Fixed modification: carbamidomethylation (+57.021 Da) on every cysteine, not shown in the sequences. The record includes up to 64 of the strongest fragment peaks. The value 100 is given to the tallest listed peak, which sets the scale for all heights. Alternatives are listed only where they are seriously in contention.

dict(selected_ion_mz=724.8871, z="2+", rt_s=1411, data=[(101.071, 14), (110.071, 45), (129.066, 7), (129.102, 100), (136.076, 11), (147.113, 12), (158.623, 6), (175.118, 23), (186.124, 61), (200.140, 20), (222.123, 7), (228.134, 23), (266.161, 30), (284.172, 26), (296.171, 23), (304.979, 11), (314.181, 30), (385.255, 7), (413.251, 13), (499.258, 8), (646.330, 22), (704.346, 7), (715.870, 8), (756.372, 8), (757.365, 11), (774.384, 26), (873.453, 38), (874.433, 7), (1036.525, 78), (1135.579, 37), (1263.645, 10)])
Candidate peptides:
1) GKQVYVQFSQHK: 0.99
Formula: C66H101N19O18
Theoretical neutral mass: 1447.7572 Da
Precursor mass error: +1.7 ppm
Observed mass: 1447.760 Da
Fragment matches:
101.071 immonium Q
110.071 immonium H
129.102 y1-H2O
136.076 immonium Y
147.113 y1
186.124 b2
200.140 int. QV-CO
228.134 int. QV
266.161 y2-H2O
284.172 y2
296.171 b3-H2O
314.181 b3
385.255 a4
413.251 b4
499.258 y4
646.330 y5
715.870 p-H2O^2+
756.372 y6-H2O
757.365 y6-NH3
774.384 y6
873.453 y7
1036.525 y8
1135.579 y9
1263.645 y10

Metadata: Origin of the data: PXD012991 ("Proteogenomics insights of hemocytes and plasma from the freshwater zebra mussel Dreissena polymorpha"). The sample analysed here came from Dreissena polymorpha. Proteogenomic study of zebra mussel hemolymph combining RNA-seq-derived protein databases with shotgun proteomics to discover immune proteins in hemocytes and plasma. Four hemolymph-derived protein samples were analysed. Cleavage enzyme: trypsin. The experiment used Q Exactive as its mass spectrometer.